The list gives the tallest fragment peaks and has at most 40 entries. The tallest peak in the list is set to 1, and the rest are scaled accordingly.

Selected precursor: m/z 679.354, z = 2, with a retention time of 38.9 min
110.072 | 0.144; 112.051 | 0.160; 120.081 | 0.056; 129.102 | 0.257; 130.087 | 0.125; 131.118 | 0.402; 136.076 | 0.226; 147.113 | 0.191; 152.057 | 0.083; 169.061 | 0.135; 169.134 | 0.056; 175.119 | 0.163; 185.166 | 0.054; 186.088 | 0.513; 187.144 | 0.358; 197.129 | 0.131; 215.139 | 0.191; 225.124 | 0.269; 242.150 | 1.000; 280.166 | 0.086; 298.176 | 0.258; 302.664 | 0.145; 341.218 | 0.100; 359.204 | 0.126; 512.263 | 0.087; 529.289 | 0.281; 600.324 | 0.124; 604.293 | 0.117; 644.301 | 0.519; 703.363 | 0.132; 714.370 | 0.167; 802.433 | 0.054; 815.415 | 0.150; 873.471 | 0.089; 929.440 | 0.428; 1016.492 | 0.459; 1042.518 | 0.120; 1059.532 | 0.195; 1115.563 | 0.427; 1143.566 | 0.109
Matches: unknown
Precursor neutral mass: 1356.693 Da

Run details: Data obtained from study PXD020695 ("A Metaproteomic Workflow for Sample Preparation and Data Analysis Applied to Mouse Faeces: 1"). Sample details: organism: mouse gut metagenome; material: faeces. The proteins had been digested by trypsin. Acquisition: HCD on Q Exactive HF.